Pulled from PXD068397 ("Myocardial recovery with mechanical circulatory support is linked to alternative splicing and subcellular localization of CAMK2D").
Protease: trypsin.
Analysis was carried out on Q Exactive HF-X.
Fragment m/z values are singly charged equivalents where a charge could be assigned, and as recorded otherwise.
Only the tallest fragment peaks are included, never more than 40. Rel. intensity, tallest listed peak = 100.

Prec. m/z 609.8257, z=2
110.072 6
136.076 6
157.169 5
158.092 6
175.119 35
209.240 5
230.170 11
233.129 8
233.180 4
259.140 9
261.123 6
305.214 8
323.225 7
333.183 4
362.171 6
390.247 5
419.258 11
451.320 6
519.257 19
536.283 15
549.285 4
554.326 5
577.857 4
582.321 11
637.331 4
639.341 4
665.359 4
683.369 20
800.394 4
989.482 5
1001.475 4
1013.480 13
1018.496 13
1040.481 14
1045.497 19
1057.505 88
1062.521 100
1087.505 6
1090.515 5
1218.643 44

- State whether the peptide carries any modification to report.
  Yes, the peptide carries a TMTpro tag on the N-terminus.

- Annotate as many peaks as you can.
  y1 +R 175.119, y4 +PYT 536.283, y5 +T 637.331, y6 +Y 800.394, b1 +(+304.21)-N 419.258, b2 +Y 582.321, b3 +T 683.369, y1-NH3 158.092, y2-NH3 259.140, y4-NH3 519.257, b3-H2O 665.359, a2 554.326, precursor 1218.643, int(YTP) 362.171, immonium Y 136.076, tag ion 305.214

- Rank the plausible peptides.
  (+304.21)-NYTPYTR, highly likely

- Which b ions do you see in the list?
  b1, b2 and b3.

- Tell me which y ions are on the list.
  y1, y4, y5 and y6.